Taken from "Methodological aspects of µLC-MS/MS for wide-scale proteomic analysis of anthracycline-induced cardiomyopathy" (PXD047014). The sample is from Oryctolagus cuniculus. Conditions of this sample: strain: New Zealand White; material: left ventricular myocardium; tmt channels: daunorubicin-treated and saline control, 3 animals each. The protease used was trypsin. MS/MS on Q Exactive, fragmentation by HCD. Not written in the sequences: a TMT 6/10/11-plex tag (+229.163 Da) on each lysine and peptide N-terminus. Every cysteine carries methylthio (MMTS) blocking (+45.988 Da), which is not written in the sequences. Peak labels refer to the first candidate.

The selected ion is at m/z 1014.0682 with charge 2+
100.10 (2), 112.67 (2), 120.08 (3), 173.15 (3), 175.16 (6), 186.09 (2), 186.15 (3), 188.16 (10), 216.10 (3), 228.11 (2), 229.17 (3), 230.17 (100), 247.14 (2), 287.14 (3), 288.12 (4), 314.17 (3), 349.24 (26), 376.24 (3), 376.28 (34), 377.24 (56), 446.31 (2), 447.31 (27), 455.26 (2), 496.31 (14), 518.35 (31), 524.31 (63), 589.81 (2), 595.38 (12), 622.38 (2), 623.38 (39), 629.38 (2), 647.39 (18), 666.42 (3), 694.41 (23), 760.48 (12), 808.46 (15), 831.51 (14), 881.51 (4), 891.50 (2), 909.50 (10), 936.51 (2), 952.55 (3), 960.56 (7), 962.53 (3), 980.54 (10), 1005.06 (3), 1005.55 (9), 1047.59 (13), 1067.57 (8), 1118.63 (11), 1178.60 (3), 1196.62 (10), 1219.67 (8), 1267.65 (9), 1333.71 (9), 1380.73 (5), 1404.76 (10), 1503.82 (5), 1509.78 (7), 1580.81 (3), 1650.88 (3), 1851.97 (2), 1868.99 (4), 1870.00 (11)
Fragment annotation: 376.28 -> y1 +K; 447.31 -> y2 +A; 518.35 -> y3 +A; 647.39 -> y4 +E; 760.48 -> y5 +L; 831.51 -> y6 +A; 960.56 -> y7 +E; 1047.59 -> y8 +S; 1118.63 -> y9 +A; 1219.67 -> y10 +T; 1333.71 -> y11 +N; 1404.76 -> y12 +A; 1503.82 -> y13 +V; 1650.88 -> y14 +F; 377.24 -> b1 +F; 524.31 -> b2 +F; 623.38 -> b3 +V; 694.41 -> b4 +A; 808.46 -> b5 +N; 909.50 -> b6 +T; 980.54 -> b7 +A; 1067.57 -> b8 +S; 1196.62 -> b9 +E; 1267.65 -> b10 +A; 1380.73 -> b11 +L; 1509.78 -> b12 +E; 1580.81 -> b13 +A; 629.38 -> y4-H2O; 891.50 -> b6-H2O; 962.53 -> b7-H2O; 1178.60 -> b9-H2O; 349.24 -> a1; 496.31 -> a2; 595.38 -> a3; 666.42 -> a4; 881.51 -> a6; 952.55 -> a7; 1005.06 -> prec-H2O++; 1005.55 -> prec-NH3++; 186.09 -> int. AN; 216.10 -> int. NT; 247.14 -> int. FV; 287.14 -> int. ANT; 288.12 -> int. ASE; 314.17 -> int. EAL; 120.08 -> Imm-F; 230.17 -> whole tag
Call: FFVANTASEALEAAK
Est. probability: 0.99
PTMs: only the fixed ones; Elemental formula: C87[13C]8H149N19[15N]2O27; Calculated monoisotopic mass: 2026.1141 Da; Explained intensity: 91%; Protein: Succinate--CoA ligase [GDP-forming] subunit beta, mitochondrial (SUCLG2, A0A5F9D3E7); Location: 59-73; Protein's organism: Oryctolagus cuniculus; Observed mass: 2026.122 Da; Stretches of unproven order: none